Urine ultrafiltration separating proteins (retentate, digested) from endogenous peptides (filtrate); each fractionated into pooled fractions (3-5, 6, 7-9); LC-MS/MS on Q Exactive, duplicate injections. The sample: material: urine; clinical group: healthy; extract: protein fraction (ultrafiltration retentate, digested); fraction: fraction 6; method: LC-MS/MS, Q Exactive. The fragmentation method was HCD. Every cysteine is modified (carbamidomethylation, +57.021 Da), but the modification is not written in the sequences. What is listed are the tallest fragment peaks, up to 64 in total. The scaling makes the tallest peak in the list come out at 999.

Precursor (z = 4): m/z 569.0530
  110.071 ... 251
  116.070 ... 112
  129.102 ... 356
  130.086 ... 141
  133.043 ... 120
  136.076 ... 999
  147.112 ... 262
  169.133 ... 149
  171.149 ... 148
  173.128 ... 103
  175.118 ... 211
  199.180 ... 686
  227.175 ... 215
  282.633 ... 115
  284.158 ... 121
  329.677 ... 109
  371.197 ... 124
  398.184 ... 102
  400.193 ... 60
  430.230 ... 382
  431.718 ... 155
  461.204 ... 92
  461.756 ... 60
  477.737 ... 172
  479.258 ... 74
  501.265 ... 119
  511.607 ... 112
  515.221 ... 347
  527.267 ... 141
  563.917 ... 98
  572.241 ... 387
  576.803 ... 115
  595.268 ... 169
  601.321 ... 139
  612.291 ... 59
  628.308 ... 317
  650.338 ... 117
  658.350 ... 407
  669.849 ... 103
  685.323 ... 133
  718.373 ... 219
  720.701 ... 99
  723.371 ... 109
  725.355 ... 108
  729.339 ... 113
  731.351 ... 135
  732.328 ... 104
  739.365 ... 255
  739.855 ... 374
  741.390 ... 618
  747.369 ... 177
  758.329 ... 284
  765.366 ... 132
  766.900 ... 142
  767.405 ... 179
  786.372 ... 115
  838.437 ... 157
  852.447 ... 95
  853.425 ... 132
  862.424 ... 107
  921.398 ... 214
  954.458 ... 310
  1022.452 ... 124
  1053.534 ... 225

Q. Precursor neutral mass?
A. 2272.183 Da, i.e. (m/z − 1.00728) × 4.

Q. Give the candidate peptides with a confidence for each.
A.
* ILDRQDPPSVVVTSHQAPGEK (99%)

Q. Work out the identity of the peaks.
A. H immonium at 110.07; y1-H2O at 129.10; y1-NH3 at 130.09; y1 at 147.11; a2 at 199.18; b2 at 227.18; int(PSV) at 284.16; b6++ at 371.20; int(DRQ) at 400.19; y4 at 430.23; y9++ at 477.74; y14+++ at 479.26; y5 at 501.27; y15+++ at 511.61; int(DRQD) at 515.22; y10++ at 527.27; y11++ at 576.80; y6-NH3 at 612.29; y13++ at 669.85; y14++ at 718.37; y20+++ at 720.70; b6-H2O at 723.37; b6 at 741.39; y15++ at 766.90; y15++ isotope at 767.41; b7 at 838.44; y8 at 853.43; y9 at 954.46; y10 at 1053.53

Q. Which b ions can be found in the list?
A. b2, b6 and b7.

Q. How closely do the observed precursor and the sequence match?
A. Theoretical m/z 569.0526; mass error +0.8 ppm.

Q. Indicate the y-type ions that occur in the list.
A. y1, y4, y5, y8, y9, y10, y11, y13, y14, y15 and y20.

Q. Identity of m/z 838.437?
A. It is b7 at m/z 838.437: the first 7 residues (ILDRQDP), charge 1+.